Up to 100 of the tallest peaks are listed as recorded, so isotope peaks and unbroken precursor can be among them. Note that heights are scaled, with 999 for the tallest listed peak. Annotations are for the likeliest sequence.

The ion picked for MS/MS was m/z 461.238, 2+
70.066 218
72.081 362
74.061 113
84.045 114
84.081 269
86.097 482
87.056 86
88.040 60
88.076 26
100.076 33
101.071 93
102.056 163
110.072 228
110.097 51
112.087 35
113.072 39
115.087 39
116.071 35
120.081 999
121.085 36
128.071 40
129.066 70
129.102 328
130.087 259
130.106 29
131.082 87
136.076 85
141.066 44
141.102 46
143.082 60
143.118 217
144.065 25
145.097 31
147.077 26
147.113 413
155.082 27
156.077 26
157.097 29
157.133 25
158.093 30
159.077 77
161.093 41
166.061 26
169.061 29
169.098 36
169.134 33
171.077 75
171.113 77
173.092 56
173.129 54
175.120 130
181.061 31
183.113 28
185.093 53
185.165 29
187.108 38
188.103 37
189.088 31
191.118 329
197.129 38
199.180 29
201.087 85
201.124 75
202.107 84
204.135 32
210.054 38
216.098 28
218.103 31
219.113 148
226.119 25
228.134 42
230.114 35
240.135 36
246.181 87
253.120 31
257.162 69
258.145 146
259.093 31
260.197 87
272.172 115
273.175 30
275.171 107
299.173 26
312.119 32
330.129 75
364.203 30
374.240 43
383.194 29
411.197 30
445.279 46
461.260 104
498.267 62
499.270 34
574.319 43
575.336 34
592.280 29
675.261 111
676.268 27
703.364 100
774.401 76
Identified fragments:
y1+: 147.113
y2+: 275.171
y3+: 374.240
y4+: 445.279
y5+: 574.319
y6+: 703.364
y7+: 774.401
b2+: 219.113
y1-H2O+: 129.102
y1-NH3+: 130.087
y2-H2O+: 257.162
y2-NH3+: 258.145
a2+: 191.118
int AVQ: 299.173
int AEE-H2O: 312.119
int AEE: 330.129
V immonium: 72.081
E-H2O immonium: 84.045
K-NH3 immonium: 84.081
Q immonium: 101.071
E immonium: 102.056
F immonium: 120.081
F immonium M+1: 121.085
y1-H2O+ M+1: 130.106
Likeliest peptide: FAEEAVQK (secure)
Modified residues: none | Intensity explained: 48% | Precursor neutral mass: 920.461 Da

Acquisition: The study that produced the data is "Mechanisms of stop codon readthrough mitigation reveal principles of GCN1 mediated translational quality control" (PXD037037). The study's record names Caenorhabditis elegans and Homo sapiens. The protein sample was treated with trypsin for digestion. Instrument = Q Exactive HF; fragmentation = HCD.